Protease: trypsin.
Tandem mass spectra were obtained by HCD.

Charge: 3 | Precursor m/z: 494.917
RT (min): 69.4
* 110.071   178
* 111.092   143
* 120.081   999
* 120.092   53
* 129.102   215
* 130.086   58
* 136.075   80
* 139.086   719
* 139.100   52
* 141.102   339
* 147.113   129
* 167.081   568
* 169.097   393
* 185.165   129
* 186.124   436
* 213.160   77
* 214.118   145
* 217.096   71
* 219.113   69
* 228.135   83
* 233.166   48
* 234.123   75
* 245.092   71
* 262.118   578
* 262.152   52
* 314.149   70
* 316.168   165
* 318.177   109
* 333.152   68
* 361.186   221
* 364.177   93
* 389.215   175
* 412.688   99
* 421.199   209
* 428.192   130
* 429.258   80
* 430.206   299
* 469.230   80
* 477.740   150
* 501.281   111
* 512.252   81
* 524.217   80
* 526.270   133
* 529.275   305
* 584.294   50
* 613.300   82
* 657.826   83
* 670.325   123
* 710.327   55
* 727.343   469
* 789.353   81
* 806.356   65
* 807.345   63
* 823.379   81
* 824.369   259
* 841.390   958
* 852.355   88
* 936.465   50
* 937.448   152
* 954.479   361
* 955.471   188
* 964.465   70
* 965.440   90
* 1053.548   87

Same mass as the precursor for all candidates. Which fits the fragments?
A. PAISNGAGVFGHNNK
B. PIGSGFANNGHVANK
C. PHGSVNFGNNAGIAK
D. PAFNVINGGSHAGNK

D fits best. In terms of matched b and y ions, the counts are 4 for A, 1 for B, 1 for C and 19 for D.

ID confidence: very strong, 99%
Explained peaks: 110.07 imm(H), 120.08 imm(F), 129.10 y1-H2O, 130.09 y1-NH3, 141.10 a2, 147.11 y1, 169.10 b2, 185.17 int VI-CO, 186.12 int NV-CO, 213.16 int VI, 214.12 int NV, 219.11 int AF, 228.14 int IN, 234.12 int FN-CO, 262.12 int FN, 316.17 b3, 318.18 y3, 361.19 int FNV, 364.18 y8(2+), 389.22 y4, 412.69 y9-NH3(2+), 421.20 y9(2+), 430.21 b4, 469.23 y10-NH3(2+), 477.74 y10(2+), 501.28 a5, 512.25 b5-NH3, 526.27 y5, 529.28 b5, 584.29 y12(2+), 613.30 y6, 657.83 y13(2+), 670.33 y7, 710.33 y8-NH3, 727.34 y8, 823.38 y9-H2O, 824.37 y9-NH3, 841.39 y9, 936.47 y10-H2O, 937.45 y10-NH3, 954.48 y10, 1053.55 y11